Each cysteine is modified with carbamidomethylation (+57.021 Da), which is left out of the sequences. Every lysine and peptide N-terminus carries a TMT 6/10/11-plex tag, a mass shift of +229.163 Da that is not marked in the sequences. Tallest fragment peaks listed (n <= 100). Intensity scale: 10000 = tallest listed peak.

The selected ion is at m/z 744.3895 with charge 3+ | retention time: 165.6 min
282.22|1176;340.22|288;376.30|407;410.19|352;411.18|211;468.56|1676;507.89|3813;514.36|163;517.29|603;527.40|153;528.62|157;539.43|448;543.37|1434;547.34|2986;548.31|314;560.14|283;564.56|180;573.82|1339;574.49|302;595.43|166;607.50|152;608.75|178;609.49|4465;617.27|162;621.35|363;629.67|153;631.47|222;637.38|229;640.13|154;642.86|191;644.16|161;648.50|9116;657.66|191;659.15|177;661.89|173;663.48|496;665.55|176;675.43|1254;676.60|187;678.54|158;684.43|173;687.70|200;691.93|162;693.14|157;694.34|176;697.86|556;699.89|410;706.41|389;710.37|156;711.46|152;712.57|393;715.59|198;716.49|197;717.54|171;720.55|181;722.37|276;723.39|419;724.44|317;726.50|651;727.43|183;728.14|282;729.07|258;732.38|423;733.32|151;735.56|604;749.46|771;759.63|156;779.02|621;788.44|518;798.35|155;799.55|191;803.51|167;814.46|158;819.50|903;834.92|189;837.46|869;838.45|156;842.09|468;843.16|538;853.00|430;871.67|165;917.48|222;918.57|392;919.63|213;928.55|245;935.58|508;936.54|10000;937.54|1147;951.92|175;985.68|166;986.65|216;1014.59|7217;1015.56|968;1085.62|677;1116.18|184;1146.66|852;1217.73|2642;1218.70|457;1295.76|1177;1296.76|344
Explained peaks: 507.89 (y9^2+) | 539.43 (b3-H3PO4) | 543.37 (y10^2+) | 547.34 (y5) | 548.31 (y5 M+1) | 573.82 (b8^2+) | 609.49 (b9^2+) | 637.38 (b3) | 648.50 (y12^2+) | 675.43 (y6) | 676.60 (y6 M+1) | 697.86 (y13^2+) | 706.41 (b4-H2O) | 779.02 (b12^2+) | 788.44 (y7) | 819.50 (b5-H2O) | 837.46 (b5) | 917.48 (y8) | 918.57 (b6-H2O) | 919.63 (b6-H2O M+1) | 935.58 (b7-H3PO4) | 936.54 (b6) | 937.54 (b6 M+1) | 1014.59 (y9) | 1085.62 (y10) | 1146.66 (b8) | 1217.73 (b9) | 1218.70 (b9 M+1) | 1295.76 (y12)
Leading candidate: T[Phospho]PESIVPIAPELQPSTSR, probability 65%; or TPES[Phospho]IVPIAPELQPSTSR, probability 20%
From protein: Mediator of DNA damage checkpoint protein 1 (MDC1, Q14676)
Species: Homo sapiens
Neutral mass: 2230.147 Da

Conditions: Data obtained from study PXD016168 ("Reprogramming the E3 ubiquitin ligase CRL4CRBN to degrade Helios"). Material from Homo sapiens was analysed. Digestion: trypsin. Run on Orbitrap Fusion Lumos, fragmented with CID. Fragment m/z values are accurate only to about 0.5.